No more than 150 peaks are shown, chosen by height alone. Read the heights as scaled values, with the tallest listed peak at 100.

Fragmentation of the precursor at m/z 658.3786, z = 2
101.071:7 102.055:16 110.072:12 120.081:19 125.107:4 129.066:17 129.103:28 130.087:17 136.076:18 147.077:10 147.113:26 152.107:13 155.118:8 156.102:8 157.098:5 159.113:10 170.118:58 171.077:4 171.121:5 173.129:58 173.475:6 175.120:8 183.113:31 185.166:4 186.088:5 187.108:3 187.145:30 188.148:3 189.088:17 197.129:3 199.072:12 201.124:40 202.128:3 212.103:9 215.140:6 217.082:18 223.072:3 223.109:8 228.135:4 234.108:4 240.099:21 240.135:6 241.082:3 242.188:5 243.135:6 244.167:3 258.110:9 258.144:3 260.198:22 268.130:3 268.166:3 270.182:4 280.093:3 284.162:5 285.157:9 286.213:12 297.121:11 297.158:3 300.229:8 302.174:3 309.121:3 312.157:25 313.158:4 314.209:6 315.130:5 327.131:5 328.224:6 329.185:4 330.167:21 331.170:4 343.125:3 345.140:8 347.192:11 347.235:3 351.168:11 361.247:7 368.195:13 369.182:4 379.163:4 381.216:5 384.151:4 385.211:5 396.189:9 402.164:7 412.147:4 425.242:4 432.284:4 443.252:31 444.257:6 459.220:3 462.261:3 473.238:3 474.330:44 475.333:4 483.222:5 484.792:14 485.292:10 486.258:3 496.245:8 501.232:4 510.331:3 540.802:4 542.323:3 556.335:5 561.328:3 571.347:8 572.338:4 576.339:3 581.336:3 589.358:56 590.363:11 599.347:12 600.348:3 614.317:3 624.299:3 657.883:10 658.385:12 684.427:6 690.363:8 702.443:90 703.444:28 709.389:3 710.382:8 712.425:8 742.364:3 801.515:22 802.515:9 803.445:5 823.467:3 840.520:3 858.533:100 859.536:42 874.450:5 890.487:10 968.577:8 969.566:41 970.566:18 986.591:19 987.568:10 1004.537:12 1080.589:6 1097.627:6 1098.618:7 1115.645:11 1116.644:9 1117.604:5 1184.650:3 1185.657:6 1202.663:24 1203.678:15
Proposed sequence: LSEQGVLDK(+86.04)LK (prob. 0.90)
Chemical formula: C58H102N14O20
Calculated mass: 1314.7395 Da
Error: +2.4 ppm
Explained intensity: 63%
Bonds covered: 10 of 10
Measured neutral mass: 1314.743 Da
Residues whose order the peaks leave open: none
Peak identities: 101.071 is immonium Q, 102.055 is immonium E, 129.103 is y1-H2O, 130.087 is y1-NH3, 147.113 is y1, 157.098 is int GV, 173.129 is a2, 183.113 is b2-H2O, 186.088 is int QG, 189.088 is int SE-CO, 199.072 is int SE-H2O, 201.124 is b2, 202.128 is b2 isotope, 217.082 is int SE, 240.099 is int EQ-H2O, 242.188 is y2-H2O, 258.110 is int EQ, 260.198 is y2, 270.182 is int GVL, 285.157 is int QGV, 297.121 is int EQG-H2O, 300.229 is int K(+86.04)L-CO, 302.174 is a3, 312.157 is b3-H2O, 313.158 is b3-H2O isotope, 315.130 is int EQG, 327.131 is int SEQ-H2O, 328.224 is int K(+86.04)L, 330.167 is b3, 331.170 is b3 isotope, 345.140 is int SEQ, 385.211 is int GVLD, 402.164 is int SEQG, 443.252 is int LDK(+86.04), 444.257 is int LDK(+86.04) isotope, 474.330 is y3, 475.333 is y3 isotope, 484.792 is y8-H2O++, 485.292 is y8-H2O++ isotope, 542.323 is int VLDK(+86.04), 556.335 is int LDK(+86.04)L, 571.347 is y4-H2O, 589.358 is y4, 590.363 is y4 isotope, 614.317 is b6, 684.427 is y5-H2O, 702.443 is y5, 703.444 is y5 isotope, 709.389 is b7-H2O, 801.515 is y6, 802.515 is y6 isotope, 840.520 is y7-H2O, 858.533 is y7, 859.536 is y7 isotope, 968.577 is y8-H2O, 969.566 is y8-NH3, 970.566 is y8-NH3 isotope, 986.591 is y8, 1097.627 is y9-H2O, 1098.618 is y9-NH3, 1184.650 is y10-H2O, 1202.663 is y10

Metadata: The material is from Mus musculus. The proteins had been digested by trypsin. Run on Q Exactive Plus, fragmented with HCD.